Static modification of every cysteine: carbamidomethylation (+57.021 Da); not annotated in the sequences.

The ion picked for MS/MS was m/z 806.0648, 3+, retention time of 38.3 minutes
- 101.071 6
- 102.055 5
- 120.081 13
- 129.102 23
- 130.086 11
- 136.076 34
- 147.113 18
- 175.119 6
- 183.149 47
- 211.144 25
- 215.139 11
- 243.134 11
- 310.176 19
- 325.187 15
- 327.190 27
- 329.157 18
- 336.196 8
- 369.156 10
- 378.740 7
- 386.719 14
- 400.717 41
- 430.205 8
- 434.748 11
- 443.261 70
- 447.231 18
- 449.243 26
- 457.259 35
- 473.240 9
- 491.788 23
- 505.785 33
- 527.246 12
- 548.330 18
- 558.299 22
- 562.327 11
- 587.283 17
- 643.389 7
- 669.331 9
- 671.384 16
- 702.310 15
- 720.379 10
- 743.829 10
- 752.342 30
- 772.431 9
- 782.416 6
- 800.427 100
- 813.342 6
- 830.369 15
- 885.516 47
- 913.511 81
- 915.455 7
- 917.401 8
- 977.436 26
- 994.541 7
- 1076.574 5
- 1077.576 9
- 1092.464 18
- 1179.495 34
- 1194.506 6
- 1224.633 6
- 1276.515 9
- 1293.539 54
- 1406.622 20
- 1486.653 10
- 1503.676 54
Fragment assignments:
| m/z | ion |
|---|---|
| 101.07 | immonium Q |
| 102.06 | immonium E |
| 120.08 | immonium F |
| 129.10 | y1-H2O |
| 130.09 | y1-NH3 |
| 136.08 | immonium Y |
| 147.11 | y1 |
| 183.15 | int. IP-CO |
| 211.14 | int. IP |
| 215.14 | int. LE-CO |
| 243.13 | int. LE |
| 310.18 | y2 |
| 325.19 | int. PLN |
| 327.19 | b6-H2O²⁺ |
| 329.16 | b3 |
| 336.20 | b6²⁺ |
| 400.72 | b7²⁺ |
| 430.21 | b4 |
| 457.26 | b8²⁺ |
| 473.24 | y3 |
| 505.79 | b9²⁺ |
| 527.25 | int. PLNSD |
| 558.30 | b5 |
| 562.33 | b10²⁺ |
| 587.28 | y4 |
| 643.39 | a6 |
| 671.38 | b6 |
| 702.31 | y5 |
| 720.38 | b13²⁺ |
| 743.83 | y12-NH3²⁺ |
| 752.34 | y12²⁺ |
| 772.43 | a7 |
| 782.42 | b7-H2O |
| 800.43 | b7 |
| 813.34 | y6-NH3 |
| 830.37 | y6 |
| 885.52 | a8 |
| 913.51 | b8 |
| 915.46 | b16²⁺ |
| 977.44 | y7 |
| 1092.46 | y8 |
| 1179.50 | y9 |
| 1276.52 | y10-NH3 |
| 1293.54 | y10 |
| 1406.62 | y11 |
| 1486.65 | y12-NH3 |
| 1503.68 | y12 |
Likeliest peptide: RGDTKLEIPLNSDFQDNYYK - 99%
Formula: C107H162N28O36 | Theoretical neutral mass: 2415.1707 Da | Error: +0.8 ppm | Bonds covered: 17 of 19 | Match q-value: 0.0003 | Organism: Mus musculus | Order not fixed by the main ion series: R1-D3

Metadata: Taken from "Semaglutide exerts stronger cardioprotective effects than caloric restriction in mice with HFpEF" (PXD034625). Taxon: Mus musculus. Aged female mice were fed a high-fat diet with angiotensin II infusion to model HFpEF, then treated with semaglutide, vehicle or pair feeding, and compared with chow controls. Left ventricle and plasma proteomes were measured. Sample details: material: blood plasma. Protease used: trypsin. MS/MS fragmentation: HCD.